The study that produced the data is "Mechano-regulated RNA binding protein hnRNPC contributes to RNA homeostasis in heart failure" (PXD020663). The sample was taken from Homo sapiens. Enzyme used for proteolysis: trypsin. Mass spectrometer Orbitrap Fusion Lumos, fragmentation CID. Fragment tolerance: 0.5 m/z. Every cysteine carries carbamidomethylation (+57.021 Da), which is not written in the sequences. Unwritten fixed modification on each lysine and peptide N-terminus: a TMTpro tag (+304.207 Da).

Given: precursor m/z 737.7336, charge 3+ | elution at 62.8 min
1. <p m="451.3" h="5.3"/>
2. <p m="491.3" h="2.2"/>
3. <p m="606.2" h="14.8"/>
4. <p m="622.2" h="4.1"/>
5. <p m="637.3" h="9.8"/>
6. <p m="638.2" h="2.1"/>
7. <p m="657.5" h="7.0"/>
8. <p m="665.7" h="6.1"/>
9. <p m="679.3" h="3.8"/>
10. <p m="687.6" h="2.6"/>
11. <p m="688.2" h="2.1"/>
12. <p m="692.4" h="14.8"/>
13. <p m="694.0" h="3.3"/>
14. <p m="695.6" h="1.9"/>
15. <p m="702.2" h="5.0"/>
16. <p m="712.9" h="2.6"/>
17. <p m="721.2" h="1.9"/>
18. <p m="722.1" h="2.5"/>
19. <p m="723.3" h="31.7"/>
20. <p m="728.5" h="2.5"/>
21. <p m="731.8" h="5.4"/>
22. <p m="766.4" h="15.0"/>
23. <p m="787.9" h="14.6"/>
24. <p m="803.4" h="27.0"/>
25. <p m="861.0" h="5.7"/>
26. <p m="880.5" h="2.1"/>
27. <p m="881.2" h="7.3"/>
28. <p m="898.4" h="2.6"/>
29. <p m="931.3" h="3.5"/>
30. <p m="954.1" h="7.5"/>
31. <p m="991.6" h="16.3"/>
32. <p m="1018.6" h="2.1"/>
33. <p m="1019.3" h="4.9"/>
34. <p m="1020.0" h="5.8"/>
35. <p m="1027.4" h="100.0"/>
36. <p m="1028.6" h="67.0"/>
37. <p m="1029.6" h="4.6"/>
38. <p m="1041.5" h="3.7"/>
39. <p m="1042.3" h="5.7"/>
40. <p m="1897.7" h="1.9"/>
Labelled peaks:
723.3  b6++
803.4  y7++
766.4  y3
606.2  b2
787.9  b7++
637.3  y2
665.7  b5++
861.0  y8++
731.8  prec-H2O+++
451.3  y1
712.9  y6-H2O++
898.4  b4
722.1  y6++
491.3  b1
638.2  y2 isotope
Possible sequences:
1. WDYEKN[+0.9840]EWK - 0.99
Theoretical neutral mass: 2210.1830 Da; Precursor mass error: -1.8 ppm; Bond coverage: 8 of 8; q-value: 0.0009; Protein: Cytochrome c oxidase subunit 4 isoform 1, mitochondrial (COX4I1, P13073); Position in protein: 160-168; Taxon: Homo sapiens; Precursor neutral mass: 2210.179 Da; Order not shown by the fragments: none